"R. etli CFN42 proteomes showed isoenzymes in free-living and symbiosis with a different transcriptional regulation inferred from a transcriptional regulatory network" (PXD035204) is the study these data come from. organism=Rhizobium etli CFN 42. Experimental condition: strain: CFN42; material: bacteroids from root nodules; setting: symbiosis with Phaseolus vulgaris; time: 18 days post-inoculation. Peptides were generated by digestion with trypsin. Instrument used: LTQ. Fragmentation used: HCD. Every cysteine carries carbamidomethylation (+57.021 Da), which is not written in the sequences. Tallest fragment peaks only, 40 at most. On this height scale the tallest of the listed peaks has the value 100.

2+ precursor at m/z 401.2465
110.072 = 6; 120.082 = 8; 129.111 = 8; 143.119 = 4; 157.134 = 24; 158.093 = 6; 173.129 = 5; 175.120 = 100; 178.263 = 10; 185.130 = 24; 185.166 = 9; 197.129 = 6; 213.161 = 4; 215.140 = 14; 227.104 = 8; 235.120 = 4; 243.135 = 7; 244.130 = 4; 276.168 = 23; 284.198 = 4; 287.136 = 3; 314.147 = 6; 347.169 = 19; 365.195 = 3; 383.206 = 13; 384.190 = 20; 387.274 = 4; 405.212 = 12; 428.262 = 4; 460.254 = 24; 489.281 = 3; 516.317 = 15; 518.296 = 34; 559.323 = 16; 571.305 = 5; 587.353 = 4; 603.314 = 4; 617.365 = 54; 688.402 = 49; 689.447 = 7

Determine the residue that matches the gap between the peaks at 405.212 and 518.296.
The peaks are 113.084 apart, matching leucine or isoleucine (L/I) with residue mass 113.084.

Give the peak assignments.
{"175.120": "y1 +R", "276.168": "y2 +T", "405.212": "y3 +E", "518.296": "y4 +L", "617.365": "y5 +V", "688.402": "y6 +A", "185.130": "b2 +IA", "284.198": "b3 +V", "158.093": "y1-NH3", "157.134": "a2", "185.166": "VL-CO internal", "213.161": "VL internal", "215.140": "LE-CO internal", "243.135": "LE internal"}

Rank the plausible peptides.
IAVLETR (prob. 85%) or LAVLETR (prob. 15%)

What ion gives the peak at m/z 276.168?
m/z 276.168 represents y2, namely the last 2 residues (TR), charge 1+.

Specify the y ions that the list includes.
y1, y2, y3, y4, y5 and y6.

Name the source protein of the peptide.
Probable RNA-methyltransferase protein (RHE_CH00910, Q2KBR5), residues 182 to 188 (not unique: other genes encoding it, 1).